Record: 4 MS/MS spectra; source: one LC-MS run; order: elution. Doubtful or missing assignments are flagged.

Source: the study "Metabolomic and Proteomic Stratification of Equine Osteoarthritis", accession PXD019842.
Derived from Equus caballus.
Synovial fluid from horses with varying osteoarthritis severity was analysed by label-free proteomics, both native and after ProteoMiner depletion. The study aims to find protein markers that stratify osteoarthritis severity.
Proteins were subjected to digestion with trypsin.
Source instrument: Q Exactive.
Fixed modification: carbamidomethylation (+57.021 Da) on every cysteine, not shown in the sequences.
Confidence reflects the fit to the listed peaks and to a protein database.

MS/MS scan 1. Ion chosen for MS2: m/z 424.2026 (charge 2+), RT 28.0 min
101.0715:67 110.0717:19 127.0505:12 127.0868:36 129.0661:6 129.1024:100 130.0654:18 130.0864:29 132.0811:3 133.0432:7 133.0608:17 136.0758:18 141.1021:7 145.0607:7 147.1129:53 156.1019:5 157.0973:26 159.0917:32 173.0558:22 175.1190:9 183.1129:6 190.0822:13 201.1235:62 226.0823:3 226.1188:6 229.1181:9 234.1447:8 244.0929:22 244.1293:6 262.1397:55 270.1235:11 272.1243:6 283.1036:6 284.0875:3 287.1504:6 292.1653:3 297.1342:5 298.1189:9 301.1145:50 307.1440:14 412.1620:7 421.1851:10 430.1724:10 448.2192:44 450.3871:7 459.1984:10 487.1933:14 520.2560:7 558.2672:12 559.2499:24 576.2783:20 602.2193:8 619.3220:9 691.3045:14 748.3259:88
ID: VGDQWDK (confidence 0.99)
Peak labels: 101.07 [Imm-Q], 129.10 [a2], 130.09 [y1-NH3], 145.06 [GD-CO internal], 147.11 [y1], 157.10 [b2], 159.09 [Imm-W], 173.06 [GD internal], 244.09 [DQ internal], 244.13 [a3], 262.14 [y2], 272.12 [b3], 301.11 [GDQ internal], 430.17 [DQW internal], 448.22 [y3], 487.19 [GDQW internal], 558.27 [y4-H2O], 559.25 [y4-NH3], 576.28 [y4], 691.30 [y5], 748.33 [y6]

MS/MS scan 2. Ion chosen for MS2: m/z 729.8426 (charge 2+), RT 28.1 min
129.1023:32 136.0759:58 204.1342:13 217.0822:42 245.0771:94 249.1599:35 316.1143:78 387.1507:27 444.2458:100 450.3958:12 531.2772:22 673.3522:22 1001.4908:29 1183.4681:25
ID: DEAAAGAEAAASPAEK (confidence 0.90)
Peak labels: 129.10 [y1-H2O], 217.08 [a2], 245.08 [b2], 316.11 [b3], 387.15 [b4], 444.25 [y4], 531.28 [y5], 673.35 [y7], 1001.49 [y11]

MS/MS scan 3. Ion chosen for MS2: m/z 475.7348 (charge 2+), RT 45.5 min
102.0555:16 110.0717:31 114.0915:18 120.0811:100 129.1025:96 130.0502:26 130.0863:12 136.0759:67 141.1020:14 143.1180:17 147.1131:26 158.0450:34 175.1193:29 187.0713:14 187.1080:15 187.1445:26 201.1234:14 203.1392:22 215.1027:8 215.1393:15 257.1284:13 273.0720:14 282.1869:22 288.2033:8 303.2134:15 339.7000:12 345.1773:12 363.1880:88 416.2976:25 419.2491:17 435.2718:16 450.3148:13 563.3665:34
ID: (+42.01)-DDDFLKR (confidence 0.99)
Peak labels: 120.08 [Imm-F], 130.05 [a1], 158.05 [b1], 175.12 [y1], 273.07 [b2], 282.19 [y4++], 303.21 [y2], 339.70 [y5++], 416.30 [y3], 563.37 [y4]

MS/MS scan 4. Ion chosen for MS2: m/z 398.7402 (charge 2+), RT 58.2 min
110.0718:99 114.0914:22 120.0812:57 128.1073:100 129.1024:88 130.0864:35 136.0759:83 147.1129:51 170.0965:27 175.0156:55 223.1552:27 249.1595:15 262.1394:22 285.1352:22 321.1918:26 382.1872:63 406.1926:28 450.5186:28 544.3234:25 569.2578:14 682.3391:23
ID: unidentified